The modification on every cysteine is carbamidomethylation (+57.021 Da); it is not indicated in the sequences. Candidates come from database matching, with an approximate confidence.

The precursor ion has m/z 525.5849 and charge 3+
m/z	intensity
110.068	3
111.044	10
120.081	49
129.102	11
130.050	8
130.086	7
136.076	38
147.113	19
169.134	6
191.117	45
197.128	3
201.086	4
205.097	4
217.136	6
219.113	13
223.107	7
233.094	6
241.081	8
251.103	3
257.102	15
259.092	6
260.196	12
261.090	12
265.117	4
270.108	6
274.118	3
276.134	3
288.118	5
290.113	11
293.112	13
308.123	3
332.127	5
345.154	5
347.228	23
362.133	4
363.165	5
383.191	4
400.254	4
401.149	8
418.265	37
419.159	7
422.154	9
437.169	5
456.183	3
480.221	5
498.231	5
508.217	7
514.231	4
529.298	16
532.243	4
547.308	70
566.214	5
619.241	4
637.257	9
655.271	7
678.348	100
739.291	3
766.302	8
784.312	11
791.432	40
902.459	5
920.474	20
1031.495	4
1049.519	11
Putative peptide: AFGSYEELMEASLK
Estimated confidence: 99%
Theoretical neutral mass: 1573.7334 Da
Matched intensity: 87%
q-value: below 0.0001
Taxon: Sordaria macrospora
Neutral mass: 1573.733 Da
Explained peaks: immonium F at 120.081, y1-H2O at 129.102, y1-NH3 at 130.086, immonium Y at 136.076, y1 at 147.113, a2 at 191.117, internal EA at 201.086, internal FG at 205.097, b2 at 219.113, internal SY-CO at 223.107, internal ME-CO at 233.094, internal EE-H2O at 241.081, internal SY at 251.103, internal EE at 259.092, y2 at 260.196, internal ME at 261.090, internal YE-CO at 265.117, internal EAS-H2O at 270.108, b3 at 276.134, internal EAS at 288.118, internal GSY-H2O at 290.113, internal YE at 293.112, internal GSY at 308.123, internal MEA at 332.127, b4-H2O at 345.154, y3 at 347.228, b4 at 363.165, y4-H2O at 400.254, y4 at 418.265, internal MEAS at 419.159, internal YEE at 422.154, internal GSYE at 437.169, b5-H2O at 508.217, y5-H2O at 529.298, y5 at 547.308, b6-H2O at 637.257, b6 at 655.271, y6 at 678.348, b7-H2O at 766.302, b7 at 784.312, y7 at 791.432, y8-H2O at 902.459, y8 at 920.474, y9 at 1049.519

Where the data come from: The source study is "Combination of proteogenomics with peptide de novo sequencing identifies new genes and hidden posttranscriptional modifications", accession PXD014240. The origin of the sample is Sordaria macrospora. Digestion was done with trypsin.